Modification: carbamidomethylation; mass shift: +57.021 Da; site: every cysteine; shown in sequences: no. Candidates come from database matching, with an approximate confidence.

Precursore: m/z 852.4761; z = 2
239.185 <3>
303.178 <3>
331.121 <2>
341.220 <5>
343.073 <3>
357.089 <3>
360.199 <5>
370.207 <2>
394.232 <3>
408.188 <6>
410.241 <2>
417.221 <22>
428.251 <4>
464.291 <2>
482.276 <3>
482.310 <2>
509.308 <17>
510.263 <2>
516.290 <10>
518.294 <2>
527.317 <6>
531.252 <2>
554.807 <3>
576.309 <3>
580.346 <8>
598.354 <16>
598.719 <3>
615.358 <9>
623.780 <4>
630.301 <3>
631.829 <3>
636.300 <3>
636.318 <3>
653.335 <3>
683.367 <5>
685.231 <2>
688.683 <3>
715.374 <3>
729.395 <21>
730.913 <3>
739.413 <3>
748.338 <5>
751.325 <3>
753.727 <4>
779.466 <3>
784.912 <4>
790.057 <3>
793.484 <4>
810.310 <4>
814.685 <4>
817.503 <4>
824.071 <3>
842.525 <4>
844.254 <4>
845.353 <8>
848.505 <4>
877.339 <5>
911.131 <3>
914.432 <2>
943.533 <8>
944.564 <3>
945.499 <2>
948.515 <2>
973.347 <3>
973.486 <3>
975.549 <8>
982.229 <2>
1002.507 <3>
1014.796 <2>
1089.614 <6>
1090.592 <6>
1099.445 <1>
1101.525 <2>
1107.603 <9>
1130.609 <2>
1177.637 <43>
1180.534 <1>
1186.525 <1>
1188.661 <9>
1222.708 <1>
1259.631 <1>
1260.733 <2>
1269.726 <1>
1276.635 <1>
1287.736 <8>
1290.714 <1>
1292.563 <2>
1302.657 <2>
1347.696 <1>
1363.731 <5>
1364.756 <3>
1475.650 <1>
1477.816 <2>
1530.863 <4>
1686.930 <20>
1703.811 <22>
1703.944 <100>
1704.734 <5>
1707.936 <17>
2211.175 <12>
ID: NLLSVAYK[hydroxyisobutyryl]NVVGGQR
ID confidence: 90%
Mods: hydroxyisobutyrylation on K8
Error: +0.6 ppm
Share of listed intensity explained: 51%
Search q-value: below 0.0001
Observed mass: 1702.938 Da
Order not shown by the fragments: N1-L3, Q14-R15
Labelled peaks: 303.178: y2 | 360.199: y3 | 417.221: y4 | 516.290: y5 | 615.358: y6 | 729.395: y7 | 943.533: y8 | 1177.637: y10 | 1363.731: y12 | 341.220: b3 | 428.251: b4 | 527.317: b5 | 598.354: b6 | 975.549: b8 | 1188.661: b10 | 1287.736: b11 | 410.241: b4-H2O | 509.308: b5-H2O | 580.346: b6-H2O | 1269.726: b11-H2O | 1703.944: parent | 370.207: NVVG internal

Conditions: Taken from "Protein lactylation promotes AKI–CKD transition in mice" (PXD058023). Species of origin: Mus musculus. Sample conditions: material: kidney. Protease used: trypsin. Acquisition was done on timsTOF Pro. Processing: isotope clusters collapsed and converted to charge 1; other peaks left as measured.